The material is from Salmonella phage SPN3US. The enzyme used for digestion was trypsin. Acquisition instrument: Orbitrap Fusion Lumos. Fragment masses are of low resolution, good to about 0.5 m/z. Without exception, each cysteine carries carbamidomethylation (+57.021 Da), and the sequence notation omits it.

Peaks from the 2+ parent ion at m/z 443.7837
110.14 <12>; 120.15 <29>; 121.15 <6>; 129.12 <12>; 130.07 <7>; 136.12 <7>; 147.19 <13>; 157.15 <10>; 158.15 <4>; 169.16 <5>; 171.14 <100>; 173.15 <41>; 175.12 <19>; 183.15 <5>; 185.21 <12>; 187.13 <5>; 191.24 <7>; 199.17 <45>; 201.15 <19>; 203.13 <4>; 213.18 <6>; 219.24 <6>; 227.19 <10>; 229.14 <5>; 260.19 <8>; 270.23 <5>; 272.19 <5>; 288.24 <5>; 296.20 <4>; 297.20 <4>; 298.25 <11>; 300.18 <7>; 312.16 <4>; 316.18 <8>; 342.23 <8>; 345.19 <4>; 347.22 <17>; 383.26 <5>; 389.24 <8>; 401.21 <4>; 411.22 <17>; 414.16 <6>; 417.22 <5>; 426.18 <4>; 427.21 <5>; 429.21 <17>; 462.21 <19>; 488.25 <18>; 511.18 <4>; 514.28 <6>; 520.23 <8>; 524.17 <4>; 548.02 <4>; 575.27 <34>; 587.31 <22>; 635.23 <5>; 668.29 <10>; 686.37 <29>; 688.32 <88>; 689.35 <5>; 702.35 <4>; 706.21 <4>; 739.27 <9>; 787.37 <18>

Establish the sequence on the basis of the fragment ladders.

The precursor ion at m/z 443.7837 carries charge 2+, so its neutral mass is 885.553 Da.

y series from the C-terminal end, starting value H2O + H+ (19.018):
y1 147.19: +128.17 = K/Q
y2 260.19: +113.00 = L/I
y3 347.22: +87.03 = S
y4 462.21: +114.99 = D
y5 575.27: +113.06 = L/I
y6 688.32: +113.05 = L/I
y7 787.37: +99.05 = V
What is left from the last y ion to MH+: 99.19 = V

We read the b series from the N-terminus, starting from a proton (1.007):
b2 199.17: +198.16 = possibly P + T, or V + V (order not shown)
b3 312.16: +112.99 = L/I

The matching peptide is VVILDSIK; 885.554 Da is its calculated mass. These steps cannot tell L from I or K from Q.

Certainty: near certain, 99%
Matched peaks: y1-H2O at 129.12, y1 at 147.19, a2 at 171.14, b2 at 199.17, y2 at 260.19, b3 at 312.16, y3 at 347.22, y4 at 462.21, y5 at 575.27, y6 at 688.32, y6 M+1 at 689.35, y7 at 787.37